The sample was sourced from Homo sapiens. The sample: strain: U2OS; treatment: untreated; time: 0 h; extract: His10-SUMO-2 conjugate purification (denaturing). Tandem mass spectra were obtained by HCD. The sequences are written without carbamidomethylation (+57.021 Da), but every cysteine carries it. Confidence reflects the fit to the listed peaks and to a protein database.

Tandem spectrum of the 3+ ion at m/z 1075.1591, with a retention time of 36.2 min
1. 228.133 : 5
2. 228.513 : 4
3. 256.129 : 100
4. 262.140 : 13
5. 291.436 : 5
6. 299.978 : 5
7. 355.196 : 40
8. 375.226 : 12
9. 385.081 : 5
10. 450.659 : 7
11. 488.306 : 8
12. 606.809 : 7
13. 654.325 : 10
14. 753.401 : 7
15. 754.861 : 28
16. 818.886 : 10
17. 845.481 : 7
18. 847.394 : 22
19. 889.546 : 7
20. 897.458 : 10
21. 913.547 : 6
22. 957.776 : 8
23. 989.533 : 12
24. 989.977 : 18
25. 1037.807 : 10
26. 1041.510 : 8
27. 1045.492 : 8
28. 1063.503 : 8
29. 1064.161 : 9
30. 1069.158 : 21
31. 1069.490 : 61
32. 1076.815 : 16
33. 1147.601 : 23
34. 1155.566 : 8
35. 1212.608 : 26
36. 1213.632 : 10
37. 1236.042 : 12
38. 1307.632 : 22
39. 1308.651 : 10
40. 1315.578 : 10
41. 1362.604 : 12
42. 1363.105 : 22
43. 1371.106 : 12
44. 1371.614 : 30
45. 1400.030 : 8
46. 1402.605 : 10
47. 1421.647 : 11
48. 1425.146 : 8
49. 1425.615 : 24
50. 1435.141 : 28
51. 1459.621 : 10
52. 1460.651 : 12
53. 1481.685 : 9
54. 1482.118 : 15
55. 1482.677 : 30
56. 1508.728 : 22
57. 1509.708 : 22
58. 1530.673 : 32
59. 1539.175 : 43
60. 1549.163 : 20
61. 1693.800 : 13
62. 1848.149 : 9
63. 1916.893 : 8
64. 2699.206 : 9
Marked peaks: 228.133 is a3; 256.129 is b3; 262.140 is y2; 355.196 is b4; 375.226 is y3; 488.306 is y4; 654.325 is y13²⁺; 753.401 is b8; 754.861 is y15²⁺; 818.886 is y17²⁺; 845.481 is y8; 847.394 is y18²⁺; 897.458 is b10; 989.533 is y10; 1041.510 is b12; 1069.158 is precursor-H2O³⁺; 1069.490 is precursor-NH3³⁺; 1147.601 is y12; 1155.566 is b14; 1236.042 is y28²⁺; 1307.632 is y13; 1315.578 is b15; 1362.604 is y31-NH3²⁺; 1363.105 is y31-NH3²⁺+i; 1371.106 is y31²⁺; 1371.614 is y31²⁺+i; 1402.605 is b16; 1425.146 is b33²⁺; 1435.141 is y32²⁺; 1459.621 is b17; 1481.685 is b34²⁺; 1508.728 is y15; 1530.673 is b18; 1539.175 is b35²⁺; 1693.800 is y18
ID: [Acetyl]-AAAVQGGRSGGSGGCSGAGGASNCGTGSGRSGLLDK
Probability correct: 0.99
Mods: acetylation on the N-terminus; Calculated mass: 3222.4490 Da; Protein match: Signal peptidase complex subunit 2 (SPCS2, Q15005); Residues: 3-38; Taxon: Homo sapiens; Precursor neutral mass: 3222.455 Da; Order not fixed by the main ion series: A1-A3, G6-R8, S9-G10, G11-S12, G20-A21, S22-N23, G25-T26, G27-S28, G29-G32